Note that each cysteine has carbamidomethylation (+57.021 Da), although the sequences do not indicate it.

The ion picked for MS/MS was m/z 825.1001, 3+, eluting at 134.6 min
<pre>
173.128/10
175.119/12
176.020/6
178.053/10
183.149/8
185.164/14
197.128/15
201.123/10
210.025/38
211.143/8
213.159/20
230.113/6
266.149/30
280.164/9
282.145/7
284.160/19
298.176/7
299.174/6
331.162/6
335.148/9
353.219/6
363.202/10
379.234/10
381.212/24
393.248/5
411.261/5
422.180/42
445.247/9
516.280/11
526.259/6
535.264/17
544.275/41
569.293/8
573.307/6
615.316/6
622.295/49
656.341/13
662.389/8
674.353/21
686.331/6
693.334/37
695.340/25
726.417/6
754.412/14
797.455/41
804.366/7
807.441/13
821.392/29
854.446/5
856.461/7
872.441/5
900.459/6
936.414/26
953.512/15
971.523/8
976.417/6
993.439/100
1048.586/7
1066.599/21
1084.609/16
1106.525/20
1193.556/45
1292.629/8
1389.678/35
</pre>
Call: VLMTQTPLSLPVSLGDQASISCR [high]
Formula: C105H181N29O35S2 | Error: +2.8 ppm | Matched intensity: 72% | Bond coverage: 18 of 22
Ions assigned:
175.119 y1
335.148 y2
422.180 y3
535.264 y4
622.295 y5
693.334 y6
821.392 y7
936.414 y8
993.439 y9
1106.525 y10
1193.556 y11
1292.629 y12
1389.678 y13
695.340 y13^2+
213.159 b2
445.247 b4
573.307 b5
674.353 b6
971.523 b9
1084.609 b10
804.366 y7-NH3
976.417 y9-NH3
686.331 y13-H2O^2+
656.341 b6-H2O
953.512 b9-H2O
1066.599 b10-H2O
185.164 a2
173.128 int. LS-CO
183.149 int. PL-CO
197.128 int. PV
201.123 int. LS
211.143 int. PL
230.113 int. TQ
266.149 int. PVS-H2O
280.164 int. PLS-H2O
284.160 int. PVS
298.176 int. PLS
331.162 int. TQT
411.261 int. PLSL
569.293 int. PVSLGD

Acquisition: Organisms in this study: Homo sapiens and Mus musculus. The proteins had been digested by trypsin. Spectra were acquired on Q Exactive.